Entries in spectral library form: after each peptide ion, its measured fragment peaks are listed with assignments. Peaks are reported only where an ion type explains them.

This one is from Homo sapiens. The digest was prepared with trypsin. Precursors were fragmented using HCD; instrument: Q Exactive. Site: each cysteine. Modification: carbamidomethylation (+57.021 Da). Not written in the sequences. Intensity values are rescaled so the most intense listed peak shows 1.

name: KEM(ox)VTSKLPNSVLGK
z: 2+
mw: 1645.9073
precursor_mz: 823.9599
Mass	Abund	label
129.102	0.20	y1-H2O+
130.086	0.02	y1-NH3+
147.112	0.08	y1+
186.123	0.03	y2-H2O+
204.134	0.15	y2+
212.102	0.05	int PN
240.133	0.07	b2-H2O+
258.144	0.07	b2+
317.218	0.28	y3+
341.181	0.04	b3-CH4SO+
398.202	0.04	int PNSV
405.179	0.05	b3+
416.286	0.02	y4+
440.249	0.02	b4-CH4SO+
476.251	0.06	a4+
504.246	0.07	b4+
511.286	0.04	int PNSVL
605.293	0.06	b5+
656.845	0.04	b12-H2O++
663.392	0.09	y13-CH4SO++
665.852	0.07	b12++
674.319	0.02	b6-H2O+
692.323	0.02	b6+
695.389	0.11	y13++
713.391	0.02	b13-H2O++
713.883	0.01	b13-NH3++
714.412	0.39	y7+
722.395	0.12	b13++
727.910	0.06	y14-CH4SO++
750.904	0.06	b14++
756.419	0.04	b7-CH4SO+
759.912	0.16	y14++
791.959	1.00	prec-CH4SO++
814.957	0.14	prec-H2O++
820.417	0.07	b7+
827.495	0.15	y8+
869.508	0.14	b8-CH4SO+
905.505	0.02	a8+
915.493	0.05	b8-H2O+
933.507	0.16	b8+
955.587	0.08	y9+
1042.623	0.15	y10+
1143.668	0.25	y11+
1231.634	0.01	b11+
1242.736	0.10	y12+
1266.697	0.06	b12-CH4SO+
1325.771	0.04	y13-CH4SO+
1330.707	0.08	b12+
1379.778	0.02	b13-CH4SO+
1389.764	0.02	y13+
1443.780	0.02	b13+
1444.790	0.02	b13+ isotope
How sure: high, 99%

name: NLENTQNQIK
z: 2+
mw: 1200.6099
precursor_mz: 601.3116
Mass	Abund	label
101.071	0.03	Imm-Q
102.055	0.08	Imm-E
129.102	0.63	y1-H2O+
130.086	0.16	y1-NH3+
147.112	0.30	y1+
200.139	1.00	a2+
211.108	0.08	b2-NH3+
215.139	0.06	int LE-CO
228.134	0.30	b2+
243.108	0.05	int QN
243.133	0.03	int LE
260.197	0.07	y2+
339.167	0.02	b3-H2O+
340.149	0.03	b3-NH3+
356.193	0.02	int NQI
357.176	0.13	b3+
370.246	0.03	y3-H2O+
371.228	0.03	y3-NH3+
388.255	0.05	y3+
485.272	0.03	y4-NH3+
502.297	0.15	y4+
613.328	0.05	y5-NH3+
630.355	0.10	y5+
731.403	0.17	y6+
827.435	0.05	y7-H2O+
828.421	0.10	y7-NH3+
845.445	0.40	y7+
956.477	0.13	y8-H2O+
957.464	0.15	y8-NH3+
974.487	0.62	y8+
How sure: high, 99%

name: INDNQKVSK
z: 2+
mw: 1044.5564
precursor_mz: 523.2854
Mass	Abund	label
101.071	0.04	Imm-Q
129.102	0.30	y1-H2O+
130.086	0.15	y1-NH3+
147.112	0.27	y1+
200.139	0.10	a2+
202.082	0.04	int ND-CO
211.107	0.17	b2-NH3+
216.134	0.11	y2-H2O+
228.134	0.23	b2+
230.077	0.16	int ND
234.144	0.57	y2+
243.109	0.06	int NQ
257.160	0.06	int QK
315.202	0.03	y3-H2O+
326.134	0.03	b3-NH3+
333.212	0.22	y3+
343.161	0.09	b3+
344.119	0.05	int NDN
352.207	0.08	y6++
358.135	0.09	int DNQ
371.203	0.04	int NQK
401.209	0.02	y7-NH3++
409.721	0.15	y7++
443.295	0.03	y4-H2O+
457.202	0.03	b4+
457.737	0.05	y8-H2O++
458.230	0.18	y8-NH3++
461.307	0.17	y4+
466.742	0.74	y8++
470.271	0.07	int NQKV
472.178	0.12	int NDNQ
486.231	0.06	int DNQK
514.275	0.04	prec-H2O++
514.771	0.14	prec-NH3++
568.229	0.04	b5-NH3+
571.355	0.03	y5-H2O+
572.338	0.04	y5-NH3+
585.258	0.04	b5+
589.365	0.11	y5+
686.381	0.07	y6-NH3+
696.327	0.03	b6-NH3+
703.407	0.37	y6+
713.353	0.04	b6+
794.414	0.05	b7-H2O+
795.401	0.05	b7-NH3+
800.425	0.08	y7-H2O+
801.408	0.12	y7-NH3+
812.424	0.13	b7+
818.434	0.82	y7+
882.428	0.03	b8-NH3+
899.451	0.08	b8+
914.467	0.08	y8-H2O+
915.450	0.39	y8-NH3+
932.477	1.00	y8+
How sure: high, 99%